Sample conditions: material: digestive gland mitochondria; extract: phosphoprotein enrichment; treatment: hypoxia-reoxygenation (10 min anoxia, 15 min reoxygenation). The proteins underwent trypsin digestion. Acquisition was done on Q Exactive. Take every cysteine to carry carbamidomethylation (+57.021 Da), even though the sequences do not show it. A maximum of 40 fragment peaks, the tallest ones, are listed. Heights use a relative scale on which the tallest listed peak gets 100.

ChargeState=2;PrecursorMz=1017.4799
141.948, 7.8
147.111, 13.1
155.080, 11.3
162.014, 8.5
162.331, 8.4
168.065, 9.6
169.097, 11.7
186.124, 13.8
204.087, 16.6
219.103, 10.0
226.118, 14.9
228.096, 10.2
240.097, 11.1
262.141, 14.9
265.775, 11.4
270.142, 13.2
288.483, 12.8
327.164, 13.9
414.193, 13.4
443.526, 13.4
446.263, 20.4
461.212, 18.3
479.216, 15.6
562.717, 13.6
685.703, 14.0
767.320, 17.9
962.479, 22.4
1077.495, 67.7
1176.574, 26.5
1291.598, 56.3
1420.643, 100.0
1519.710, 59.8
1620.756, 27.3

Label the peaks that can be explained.
147.111: y1, 262.141: y2, 446.263: y4, 962.479: y9, 1077.495: y10, 1176.574: y11, 1291.598: y12, 1420.643: y13, 1519.710: y14, 1620.756: y15, 414.193: b5, 228.096: b3-H2O, 155.080: GP internal, 169.097: PA internal, 226.118: GPA internal, 270.142: PAT internal, 327.164: TGPA internal

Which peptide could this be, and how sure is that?
STGPATVEDVDDSSNLAIDK 99%

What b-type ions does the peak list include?
b5.

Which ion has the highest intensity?
mz=1420.643; ion=y13; description=the last 13 residues (EDVDDSSNLAIDK), charge 1+

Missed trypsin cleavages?
Count: 0.